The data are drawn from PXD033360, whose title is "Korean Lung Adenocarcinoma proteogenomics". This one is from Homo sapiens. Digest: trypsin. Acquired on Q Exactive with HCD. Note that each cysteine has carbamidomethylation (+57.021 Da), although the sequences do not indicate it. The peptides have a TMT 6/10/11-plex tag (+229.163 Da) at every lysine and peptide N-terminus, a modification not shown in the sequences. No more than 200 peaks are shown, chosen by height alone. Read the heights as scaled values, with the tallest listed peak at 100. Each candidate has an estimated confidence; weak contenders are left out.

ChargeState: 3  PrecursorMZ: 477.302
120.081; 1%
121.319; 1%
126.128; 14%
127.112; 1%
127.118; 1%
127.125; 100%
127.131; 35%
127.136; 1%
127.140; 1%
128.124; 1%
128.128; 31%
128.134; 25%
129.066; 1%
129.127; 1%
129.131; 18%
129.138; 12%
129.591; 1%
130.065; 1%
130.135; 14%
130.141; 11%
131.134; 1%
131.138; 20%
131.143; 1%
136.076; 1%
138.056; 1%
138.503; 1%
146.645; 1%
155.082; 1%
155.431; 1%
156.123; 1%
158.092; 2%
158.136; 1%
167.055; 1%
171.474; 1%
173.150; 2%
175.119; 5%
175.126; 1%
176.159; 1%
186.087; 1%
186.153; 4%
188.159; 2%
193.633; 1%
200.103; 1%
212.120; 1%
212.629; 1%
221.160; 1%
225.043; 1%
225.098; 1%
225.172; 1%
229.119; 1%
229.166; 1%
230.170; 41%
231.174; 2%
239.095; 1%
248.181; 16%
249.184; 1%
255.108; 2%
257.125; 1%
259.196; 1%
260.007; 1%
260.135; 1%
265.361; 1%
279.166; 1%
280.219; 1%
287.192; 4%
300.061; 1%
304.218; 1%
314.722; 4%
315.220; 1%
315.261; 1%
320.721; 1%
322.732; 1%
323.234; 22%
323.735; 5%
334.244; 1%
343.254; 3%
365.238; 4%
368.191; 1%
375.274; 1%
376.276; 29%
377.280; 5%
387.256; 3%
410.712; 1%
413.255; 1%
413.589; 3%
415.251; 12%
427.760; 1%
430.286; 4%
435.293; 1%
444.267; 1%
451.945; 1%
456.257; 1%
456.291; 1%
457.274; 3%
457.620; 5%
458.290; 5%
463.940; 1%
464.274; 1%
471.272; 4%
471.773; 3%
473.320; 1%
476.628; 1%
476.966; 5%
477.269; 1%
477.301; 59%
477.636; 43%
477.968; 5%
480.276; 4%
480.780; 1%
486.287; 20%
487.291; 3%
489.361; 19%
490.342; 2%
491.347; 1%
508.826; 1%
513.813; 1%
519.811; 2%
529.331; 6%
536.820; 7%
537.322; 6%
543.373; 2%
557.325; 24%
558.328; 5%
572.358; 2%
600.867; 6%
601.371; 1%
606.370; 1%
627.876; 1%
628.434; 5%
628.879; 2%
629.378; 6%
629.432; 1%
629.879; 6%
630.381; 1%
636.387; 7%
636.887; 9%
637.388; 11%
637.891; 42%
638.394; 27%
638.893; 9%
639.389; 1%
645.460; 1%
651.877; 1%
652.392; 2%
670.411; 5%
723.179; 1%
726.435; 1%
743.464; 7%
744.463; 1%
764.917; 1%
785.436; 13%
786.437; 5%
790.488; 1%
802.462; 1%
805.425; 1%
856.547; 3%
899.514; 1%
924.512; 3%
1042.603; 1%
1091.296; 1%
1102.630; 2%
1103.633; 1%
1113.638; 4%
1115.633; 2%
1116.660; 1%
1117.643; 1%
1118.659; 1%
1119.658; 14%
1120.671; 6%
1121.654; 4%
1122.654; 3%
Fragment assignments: y1 +K (376.276), y2 +L (489.361), y3 +R (645.460), y3^2 (323.234), y8^2 (572.358), b1 +G (287.192), b2 +Q (415.251), b3 +A (486.287), b4 +A (557.325), b5 +L (670.411), b6 +D (785.436), b7^2 +R (471.272), y3-17 (628.434), y3-17^2 (314.722), y4-17 (743.464), y5-17 (856.547), b5-18 (652.392), b7-17 (924.512), a1 (259.196), a2 (387.256), a3 (458.290), a4 (529.331), p^3 (477.301), QA internal (200.103), LD internal (229.119), ALDR internal (456.257), whole tag (230.170), reporter (126.128), reporter (127.118), reporter (127.125), reporter (127.131), reporter (127.136), reporter (128.124), reporter (128.128), reporter (128.134), reporter (129.127), reporter (129.131), reporter (129.138), reporter (130.135), reporter (130.141), reporter (131.134), reporter (131.138), reporter (131.143), whole tag M+1 (231.174), y3-17^2 M+1 (315.220), y3^2 M+1 (323.735), y1 M+1 (377.280), b7^2 M+1 (471.773), p^3 M+1 (477.636), p^3 M+2 (477.968), b3 M+1 (487.291), b4 M+1 (558.328), y3-17 M+1 (629.432), y4-17 M+1 (744.463), b6 M+1 (786.437)
Call: GQAALDRLK, probability 99%
Modified residues: only the fixed ones
Molecular formula: C57[13C]8H114N16[15N]2O17
Backbone bonds with an ion: 8 of 8
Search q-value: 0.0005
Protein: Large ribosomal subunit protein uL13 (RPL13A, P40429)
Organism: Homo sapiens
Precursor neutral mass: 1428.884 Da